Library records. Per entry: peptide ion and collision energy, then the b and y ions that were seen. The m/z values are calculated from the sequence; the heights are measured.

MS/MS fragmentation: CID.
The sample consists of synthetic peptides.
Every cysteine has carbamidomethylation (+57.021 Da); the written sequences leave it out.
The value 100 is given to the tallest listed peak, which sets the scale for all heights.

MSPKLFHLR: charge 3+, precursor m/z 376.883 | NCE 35
213.135/2 y_3 2+;219.080/9 b_2;288.203/3 y_2;407.258/3 y_6 2+;425.262/3 y_3;455.785/100 y_7 2+;
499.301/68 y_8 2+;572.330/2 y_4;685.414/4 y_5

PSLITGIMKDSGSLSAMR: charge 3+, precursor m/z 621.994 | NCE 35
185.092/4 b_2;298.176/14 b_3;377.197/4 y_3;411.260/12 b_4;462.216/2 y_9 2+;464.229/22 y_4;
471.278/4 b_9 2+;512.308/8 b_5;526.264/14 y_10 2+;528.792/12 b_10 2+;569.329/8 b_6;572.308/6 b_11 2+;
577.313/14 y_5;591.784/20 y_11 2+;600.818/10 b_12 2+;644.334/4 b_13 2+;648.326/6 y_12 2+;664.345/10 y_6;
676.837/50 y_13 2+;682.413/12 b_7;700.876/2 b_14 2+;721.366/12 y_7;727.361/100 y_14 2+;744.392/2 b_15 2+;
783.903/32 y_15 2+;808.398/12 y_8;813.454/6 b_8;840.445/66 y_16 2+;883.961/60 y_17 2+;923.425/12 y_9;
941.549/2 b_9;1051.520/2 y_10

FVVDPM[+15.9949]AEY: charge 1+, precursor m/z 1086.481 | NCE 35
529.196/1 y_4;558.292/1 b_5;626.249/73 y_5;705.328/8 b_6;741.276/24 y_6;776.365/32 b_7;
840.344/10 y_7;905.407/100 b_8

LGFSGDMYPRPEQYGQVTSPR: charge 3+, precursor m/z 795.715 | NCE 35
272.172/1 y_2;318.181/2 b_3;359.204/2 y_3;405.213/2 b_4;460.251/4 y_4;462.235/1 b_5;
559.320/8 y_5;562.763/1 b_10 2+;577.262/4 b_6;631.312/5 y_11 2+;675.811/2 b_12 2+;687.378/3 y_6;
708.302/5 b_7;709.363/10 y_12 2+;739.840/23 b_13 2+;744.400/5 y_7;757.889/100 y_13 2+;821.372/2 b_14 2+;
839.421/44 y_14 2+;849.883/2 b_15 2+;871.365/11 b_8;904.941/36 y_15 2+;907.463/3 y_8;913.912/1 b_16 2+;
962.455/23 y_16 2+;963.446/13 b_17 2+;968.418/3 b_9;990.965/56 y_17 2+;1013.970/3 b_18 2+;1034.481/62 y_18 2+;
1035.522/16 y_9;1057.486/2 b_19 2+;1106.012/2 b_20 2+;1108.016/15 y_19 2+;1124.519/2 b_10;1136.526/19 y_20 2+;
1261.617/2 y_11

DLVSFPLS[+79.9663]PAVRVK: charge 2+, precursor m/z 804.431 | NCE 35
229.118/1 b_2;246.181/1 y_2;328.187/5 b_3;402.282/20 y_3;415.219/3 b_4;475.265/12 y_8 2+;
501.351/6 y_4;523.792/12 y_9 2+;562.287/5 b_5;572.388/2 y_5;597.326/12 y_10 2+;640.842/21 y_11 2+;
659.340/3 b_6;669.441/100 y_6;681.844/57 b_12 2+;690.376/13 y_12 2+;746.918/55 y_13 2+;772.424/5 b_7;
836.439/7 y_7;949.523/17 y_8;1046.576/57 y_9;1107.512/1 b_10;1193.644/4 y_10;1206.581/3 b_11;
1280.676/9 y_11;1362.682/4 b_12;1461.750/3 b_13

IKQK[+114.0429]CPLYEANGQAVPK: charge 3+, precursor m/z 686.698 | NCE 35
242.186/3 b_2;244.166/22 y_2;271.668/2 y_5 2+;343.234/4 y_3;357.201/3 y_7 2+;370.245/3 b_3;
386.710/2 b_5 2+;414.271/2 y_4;435.237/1 b_6 2+;457.241/2 y_9 2+;491.779/12 b_7 2+;538.772/4 y_10 2+;
542.330/3 y_5;573.310/31 b_8 2+;595.314/6 y_11 2+;599.351/13 y_6;612.383/7 b_4;637.832/14 b_9 2+;
643.841/7 y_12 2+;673.350/25 b_10 2+;713.394/15 y_7;723.856/6 y_13 2+;730.372/7 b_11 2+;758.882/4 b_12 2+;
772.413/9 b_5;784.431/14 y_8;822.912/3 b_13 2+;844.925/9 y_14 2+;858.430/10 b_14 2+;869.466/2 b_6;
907.965/44 b_15 2+;908.954/100 y_15 2+;913.474/18 y_9;956.491/3 b_16 2+;973.002/3 y_16 2+;982.550/4 b_7;
1076.537/10 y_10;1145.614/2 b_8;1286.674/1 y_12

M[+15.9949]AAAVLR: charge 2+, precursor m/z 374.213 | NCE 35
175.119/16 y_1;219.080/60 b_2;265.176/3 y_5 2+;288.203/32 y_2;290.117/32 b_3;300.695/3 y_6 2+;
361.154/13 b_4;387.271/26 y_3;458.309/78 y_4;460.222/8 b_5;529.346/100 y_5;573.307/3 b_6;
600.383/15 y_6